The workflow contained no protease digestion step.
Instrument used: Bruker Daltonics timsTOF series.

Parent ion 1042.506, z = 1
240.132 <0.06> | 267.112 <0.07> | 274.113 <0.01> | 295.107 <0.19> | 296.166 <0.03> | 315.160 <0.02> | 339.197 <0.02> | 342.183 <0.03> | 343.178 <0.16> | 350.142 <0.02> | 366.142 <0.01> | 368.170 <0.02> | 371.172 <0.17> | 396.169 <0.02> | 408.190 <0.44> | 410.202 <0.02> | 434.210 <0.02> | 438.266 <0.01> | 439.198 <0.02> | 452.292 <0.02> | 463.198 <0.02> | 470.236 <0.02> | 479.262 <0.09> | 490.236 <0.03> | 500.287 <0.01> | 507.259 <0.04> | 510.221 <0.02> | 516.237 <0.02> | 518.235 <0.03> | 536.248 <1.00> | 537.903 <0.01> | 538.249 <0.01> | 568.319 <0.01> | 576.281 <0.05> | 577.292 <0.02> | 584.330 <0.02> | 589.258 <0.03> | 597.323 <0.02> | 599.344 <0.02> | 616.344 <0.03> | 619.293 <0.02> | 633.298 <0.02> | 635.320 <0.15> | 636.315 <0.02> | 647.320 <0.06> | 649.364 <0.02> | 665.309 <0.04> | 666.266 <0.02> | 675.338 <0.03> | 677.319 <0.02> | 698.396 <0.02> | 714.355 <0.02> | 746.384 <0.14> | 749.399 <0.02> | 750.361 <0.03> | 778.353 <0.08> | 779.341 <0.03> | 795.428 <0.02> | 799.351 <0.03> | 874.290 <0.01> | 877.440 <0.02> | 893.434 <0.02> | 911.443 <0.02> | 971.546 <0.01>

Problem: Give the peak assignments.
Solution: y5 = 536.248; b3 = 408.190; b2 = 295.107; int(PAAM) = 371.172; y6 = 635.320; b7 = 746.384; a4 = 479.262; a2 = 267.112; int(PAA) = 240.132; b4 = 507.259; b6 = 675.338; b8 = 877.440; y4 = 439.198; y6 M+1 = 636.315; y3 = 368.170; int(VPAA) = 339.197; y8 = 911.443

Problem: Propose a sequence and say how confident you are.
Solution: {"MYLVPAAMF": "99%"}

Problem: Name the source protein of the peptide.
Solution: Glutamine synthetase (GLUL, P15104), residues 77 to 85.

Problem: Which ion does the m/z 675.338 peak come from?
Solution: m/z: 675.338 | Ion: b6 | Description: the first 6 residues (MYLVPA), charge 1+

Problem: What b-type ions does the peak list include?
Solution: b2, b3, b4, b6, b7 and b8.